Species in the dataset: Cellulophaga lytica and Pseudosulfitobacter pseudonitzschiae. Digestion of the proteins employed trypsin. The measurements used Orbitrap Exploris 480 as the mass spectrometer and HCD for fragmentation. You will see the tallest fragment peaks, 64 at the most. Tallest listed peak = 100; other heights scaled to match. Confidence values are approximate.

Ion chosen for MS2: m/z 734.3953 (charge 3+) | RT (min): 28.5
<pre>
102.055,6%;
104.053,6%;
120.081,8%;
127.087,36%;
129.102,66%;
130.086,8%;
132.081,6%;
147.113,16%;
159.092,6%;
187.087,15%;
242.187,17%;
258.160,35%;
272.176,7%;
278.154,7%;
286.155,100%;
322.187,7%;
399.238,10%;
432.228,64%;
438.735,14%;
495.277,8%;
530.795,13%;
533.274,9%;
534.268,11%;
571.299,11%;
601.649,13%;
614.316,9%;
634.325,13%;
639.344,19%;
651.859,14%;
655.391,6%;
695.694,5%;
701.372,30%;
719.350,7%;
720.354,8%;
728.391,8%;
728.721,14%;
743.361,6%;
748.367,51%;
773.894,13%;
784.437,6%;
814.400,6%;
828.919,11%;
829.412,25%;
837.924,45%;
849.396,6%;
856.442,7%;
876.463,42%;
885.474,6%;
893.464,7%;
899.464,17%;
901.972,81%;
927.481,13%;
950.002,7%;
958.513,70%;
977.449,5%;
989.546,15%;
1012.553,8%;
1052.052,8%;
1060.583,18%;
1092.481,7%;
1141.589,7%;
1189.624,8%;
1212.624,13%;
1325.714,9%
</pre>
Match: VWIKQEDLEALKNTTPGMK (near certain)
Mods: none
Molecular formula: C98H161N25O30S
Calculated monoisotopic mass: 2200.1562 Da
Error: +3.6 ppm
Share of listed intensity explained: 85%
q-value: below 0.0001
Species: Cellulophaga lytica
Measured neutral mass: 2200.164 Da
Residues the ladder does not order: P16-G17
Matched peaks:
imm(E) 102.055
imm(M) 104.053
y1-H2O 129.102
y1-NH3 130.086
y1 147.113
imm(W) 159.092
internal IK 242.187
a2 258.160
y2 278.154
b2 286.155
b3 399.238
y4 432.228
y8^2 438.735
y9^2 495.277
y10^2 530.795
y5 533.274
b9^2 571.299
y16^3 601.649
y6 634.325
y17^3 639.344
y12^2 651.859
b5 655.391
y18^3 701.372
precursor-H2O^3 728.391
precursor-NH3^3 728.721
y7 748.367
y14^2 773.894
b6 784.437
y15-H2O^2 828.919
y15-NH3^2 829.412
y15^2 837.924
y8 876.463
b15^2 885.474
y16-NH3^2 893.464
b7 899.464
y16^2 901.972
y17-NH3^2 950.002
y17^2 958.513
y9 989.546
b8 1012.553
y10 1060.583
b9 1141.589
y11 1189.624
b10 1212.624
b11 1325.714